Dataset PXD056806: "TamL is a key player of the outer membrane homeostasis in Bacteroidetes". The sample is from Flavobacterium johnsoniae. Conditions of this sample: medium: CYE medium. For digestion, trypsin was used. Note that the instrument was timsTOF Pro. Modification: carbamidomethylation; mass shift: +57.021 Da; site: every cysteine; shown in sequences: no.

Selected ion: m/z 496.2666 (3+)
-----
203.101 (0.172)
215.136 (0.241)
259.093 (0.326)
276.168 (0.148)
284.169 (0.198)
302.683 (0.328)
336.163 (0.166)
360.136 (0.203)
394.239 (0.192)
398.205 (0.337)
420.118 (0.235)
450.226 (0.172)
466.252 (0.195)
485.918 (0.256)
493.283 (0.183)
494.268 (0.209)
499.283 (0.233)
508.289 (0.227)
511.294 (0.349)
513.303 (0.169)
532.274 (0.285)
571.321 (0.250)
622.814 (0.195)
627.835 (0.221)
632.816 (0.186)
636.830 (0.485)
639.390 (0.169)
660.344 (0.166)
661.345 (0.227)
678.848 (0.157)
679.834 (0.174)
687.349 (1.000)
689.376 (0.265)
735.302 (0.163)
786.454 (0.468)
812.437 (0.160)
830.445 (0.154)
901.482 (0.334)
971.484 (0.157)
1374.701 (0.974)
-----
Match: LTEELDFKLNHK (prob. 99%)
PTMs: none
Formula: C67H107N17O21
Monoisotopic mass: 1485.7827 Da
Explained intensity: 40%
Bonds covered: 8 of 11
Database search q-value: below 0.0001
Measured neutral mass: 1485.778 Da
Identified fragments:
b2 215.136
y2 284.169
internal-TEE 360.136
y3 398.205
y4-H2O 493.283
y4-NH3 494.268
y4 511.294
y10^2 636.830
y5 639.390
y11-NH3^2 678.848
y11^2 687.349
y6 786.454
y7 901.482